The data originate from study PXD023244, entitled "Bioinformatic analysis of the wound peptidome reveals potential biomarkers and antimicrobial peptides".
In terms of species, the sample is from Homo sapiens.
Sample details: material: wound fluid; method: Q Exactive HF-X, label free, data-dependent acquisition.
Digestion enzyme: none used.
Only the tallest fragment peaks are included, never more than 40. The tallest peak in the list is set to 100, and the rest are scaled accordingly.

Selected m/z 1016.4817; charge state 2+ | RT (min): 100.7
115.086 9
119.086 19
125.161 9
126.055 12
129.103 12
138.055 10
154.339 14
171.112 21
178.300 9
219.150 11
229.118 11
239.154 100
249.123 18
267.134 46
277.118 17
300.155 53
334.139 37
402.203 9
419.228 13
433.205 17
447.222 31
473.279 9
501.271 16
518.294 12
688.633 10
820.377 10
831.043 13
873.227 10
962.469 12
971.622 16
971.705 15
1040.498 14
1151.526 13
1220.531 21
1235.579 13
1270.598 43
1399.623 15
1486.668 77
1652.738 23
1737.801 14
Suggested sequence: LGEFVSETESRGSESGIFT, probability 99%
Precursor mass error: +2.7 ppm
Explained intensity: 54%
Bonds covered: 10 of 18
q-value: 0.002
Taxon: Homo sapiens
Measured neutral mass: 2030.949 Da
Fragment assignments: 1486.668 y14 | 300.155 b3 | 267.134 y2 | 1270.598 y12 | 334.139 GEF internal | 447.222 b4 | 1652.738 b16 | 171.112 b2 | 249.123 y2-H2O | 277.118 EF internal | 433.205 GEFV internal | 1399.623 y13 | 1040.498 y10 | 419.228 y4-H2O | 1235.579 b11 | 1151.526 y11-H2O